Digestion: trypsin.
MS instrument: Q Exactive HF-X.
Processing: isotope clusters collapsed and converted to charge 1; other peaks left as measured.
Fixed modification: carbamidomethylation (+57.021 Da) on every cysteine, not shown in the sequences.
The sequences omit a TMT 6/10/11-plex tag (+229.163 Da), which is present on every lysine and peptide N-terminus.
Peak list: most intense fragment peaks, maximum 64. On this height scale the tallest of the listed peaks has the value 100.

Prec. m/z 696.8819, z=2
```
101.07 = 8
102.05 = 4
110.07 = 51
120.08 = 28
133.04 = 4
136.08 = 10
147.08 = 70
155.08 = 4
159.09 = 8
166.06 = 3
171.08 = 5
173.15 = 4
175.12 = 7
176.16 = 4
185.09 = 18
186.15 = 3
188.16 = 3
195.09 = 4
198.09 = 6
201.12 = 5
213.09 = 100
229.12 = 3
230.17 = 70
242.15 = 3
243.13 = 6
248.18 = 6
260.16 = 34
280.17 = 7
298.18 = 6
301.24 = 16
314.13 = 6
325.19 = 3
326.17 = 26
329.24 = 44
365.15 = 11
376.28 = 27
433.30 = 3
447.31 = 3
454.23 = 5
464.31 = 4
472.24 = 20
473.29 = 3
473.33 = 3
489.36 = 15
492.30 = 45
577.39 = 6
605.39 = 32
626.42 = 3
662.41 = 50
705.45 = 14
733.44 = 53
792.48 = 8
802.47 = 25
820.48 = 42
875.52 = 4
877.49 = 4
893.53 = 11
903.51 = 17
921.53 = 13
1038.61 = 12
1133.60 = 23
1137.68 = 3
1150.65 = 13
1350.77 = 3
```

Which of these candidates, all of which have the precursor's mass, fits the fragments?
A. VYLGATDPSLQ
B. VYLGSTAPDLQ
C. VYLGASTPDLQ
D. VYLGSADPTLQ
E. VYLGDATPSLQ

It's C: VYLGASTPDLQ. Count the b and y ions that match: 8 for A, 9 for B, 11 for C, 8 for D and 7 for E.

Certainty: confident
Fragment annotation: {"PD internal": 213.09, "intact tag": 230.17, "y1": 147.08, "b5": 733.44, "b4": 662.41, "b2": 492.30, "b1": 329.24, "b6": 820.48, "y2": 260.16, "b3": 605.39, "PDL internal": 326.17, "b6-H2O": 802.47, "b9": 1133.60, "y4": 472.24, "PD-CO internal": 185.09, "b7-H2O": 903.51, "a1": 301.24, "a5": 705.45, "b7": 921.53, "a7": 893.53, "imm Y": 136.08, "imm Q": 101.07, "a6": 792.48, "TPD internal": 314.13, "a3": 577.39, "y2-NH3": 243.13, "DL-CO internal": 201.12, "y4-H2O": 454.23, "a2": 464.31, "y2-H2O": 242.15, "DL internal": 229.12}